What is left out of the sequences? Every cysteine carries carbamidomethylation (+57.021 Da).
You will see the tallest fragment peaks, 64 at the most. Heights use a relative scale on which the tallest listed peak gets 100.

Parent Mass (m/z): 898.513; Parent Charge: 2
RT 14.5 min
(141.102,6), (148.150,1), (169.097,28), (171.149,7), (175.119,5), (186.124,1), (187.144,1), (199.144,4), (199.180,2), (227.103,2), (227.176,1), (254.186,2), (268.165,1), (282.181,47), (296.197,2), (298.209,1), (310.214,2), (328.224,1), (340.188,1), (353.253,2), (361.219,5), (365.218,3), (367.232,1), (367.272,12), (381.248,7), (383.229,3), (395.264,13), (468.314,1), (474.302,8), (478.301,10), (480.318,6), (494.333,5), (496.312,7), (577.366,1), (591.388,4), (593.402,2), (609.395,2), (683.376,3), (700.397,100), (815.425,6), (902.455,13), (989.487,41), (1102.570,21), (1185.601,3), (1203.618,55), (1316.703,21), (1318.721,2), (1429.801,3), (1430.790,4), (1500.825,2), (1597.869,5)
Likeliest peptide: VVPALITLSSDPEISVR (firm)
Chemical formula: C80H138N20O26
Calculated monoisotopic mass: 1795.0091 Da
Intensity explained: 88%
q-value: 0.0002
Peaks accounted for: 141.102 internal-PA-28; 169.097 internal-PA; 171.149 a2; 175.119 y1; 199.144 b2; 199.180 internal-LI-28; 227.103 internal-PE; 227.176 internal-LI; 268.165 internal-VPA; 282.181 internal-PAL; 296.197 b3; 310.214 internal-LIT-18; 328.224 internal-LIT; 340.188 internal-PEI; 361.219 y3; 367.232 b4; 381.248 internal-VPAL; 395.264 internal-PALI; 474.302 y4; 480.318 b5; 496.312 internal-PALIT; 593.402 b6; 609.395 internal-PALITL; 683.376 y6-17; 700.397 y6; 815.425 y7; 902.455 y8; 989.487 y9; 1102.570 y10; 1185.601 y11-18; 1203.618 y11; 1316.703 y12; 1500.825 y14; 1597.869 y15

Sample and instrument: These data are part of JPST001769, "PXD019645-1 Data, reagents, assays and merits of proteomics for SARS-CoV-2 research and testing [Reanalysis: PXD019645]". Enzyme: trypsin. Measured on Orbitrap Fusion Lumos.